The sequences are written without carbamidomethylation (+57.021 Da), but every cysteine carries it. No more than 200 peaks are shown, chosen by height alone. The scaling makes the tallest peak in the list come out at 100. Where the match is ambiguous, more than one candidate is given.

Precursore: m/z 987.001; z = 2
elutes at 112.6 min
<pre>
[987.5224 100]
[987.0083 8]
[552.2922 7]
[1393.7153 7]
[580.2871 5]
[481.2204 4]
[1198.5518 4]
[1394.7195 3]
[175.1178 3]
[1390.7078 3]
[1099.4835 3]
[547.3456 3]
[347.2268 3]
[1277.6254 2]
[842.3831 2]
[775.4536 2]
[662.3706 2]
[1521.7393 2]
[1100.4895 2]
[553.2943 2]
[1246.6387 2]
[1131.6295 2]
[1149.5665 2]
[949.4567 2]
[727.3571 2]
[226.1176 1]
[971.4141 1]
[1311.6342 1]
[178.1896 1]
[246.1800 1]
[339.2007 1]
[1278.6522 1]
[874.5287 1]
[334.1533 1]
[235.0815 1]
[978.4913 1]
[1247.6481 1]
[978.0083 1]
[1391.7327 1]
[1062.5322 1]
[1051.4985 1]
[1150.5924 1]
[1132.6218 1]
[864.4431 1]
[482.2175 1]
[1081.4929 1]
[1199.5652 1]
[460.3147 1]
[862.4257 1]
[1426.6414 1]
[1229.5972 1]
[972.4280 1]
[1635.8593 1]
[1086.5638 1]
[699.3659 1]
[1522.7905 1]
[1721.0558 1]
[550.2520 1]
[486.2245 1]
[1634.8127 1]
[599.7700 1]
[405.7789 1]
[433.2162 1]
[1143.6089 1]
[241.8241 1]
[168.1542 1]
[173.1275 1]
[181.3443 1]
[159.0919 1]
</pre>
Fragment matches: y(2) = 246.1800 | y(3) = 347.2268 | y(4) = 460.3147 | y(5) = 547.3456 | y(6) = 662.3706 | y(7) = 775.4536 | y(8) = 874.5287 | y(10) = 1131.6295 | y(11) = 1246.6387 | y(12) = 1393.7153 | b(4) = 481.2204 | b(5) = 580.2871 | b(6) = 727.3571 | b(7) = 842.3831 | b(8) = 971.4141 | b(8)(2+) = 486.2245 | b(9) = 1099.4835 | b(9)(2+) = 550.2520 | b(10) = 1198.5518 | b(10)(2+) = 599.7700 | b(11) = 1311.6342 | b(12) = 1426.6414 | b(9)-18 = 1081.4929 | a(5) = 552.2922 | prec-18(2+) = 978.0083 | prec-17(2+) = 978.4913 | prec(2+) = 987.0083 | internal-D[Dehydrated]H = 235.0815 | internal-VD[Dehydrated]H = 334.1533 | internal-VD[Dehydrated]HV = 433.2162 | a(5)+i = 553.2943 | b(9)+i = 1100.4895 | b(10)+i = 1199.5652 | y(11)+i = 1247.6481 | y(12)+i = 1394.7195
Putative peptide: FVD[Dehydrated]HVFDEQVIDSLTVK, 0.85
Share of listed intensity explained: 36% | Cleavages seen: 12 of 16 | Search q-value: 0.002 | Protein: Dolichyl-diphosphooligosaccharide--protein glycosyltransferase subunit 1 (RPN1, P04843) | Precursor neutral mass: 1971.987 Da | Order not fixed by the main ion series: F1-H4, V16-K17

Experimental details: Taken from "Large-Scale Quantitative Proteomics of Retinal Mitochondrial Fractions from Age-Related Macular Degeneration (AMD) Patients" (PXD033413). The sample was obtained from Homo sapiens. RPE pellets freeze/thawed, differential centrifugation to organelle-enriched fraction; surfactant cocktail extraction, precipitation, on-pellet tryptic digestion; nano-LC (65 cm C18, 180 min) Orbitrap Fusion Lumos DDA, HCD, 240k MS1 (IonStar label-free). Experimental condition: material: retinal pigment epithelium, organelle-enriched fraction; clinical group: early AMD (Minnesota Grading System stage 2). Peptides were produced with trypsin as the protease. Acquisition instrument: Orbitrap Fusion Lumos.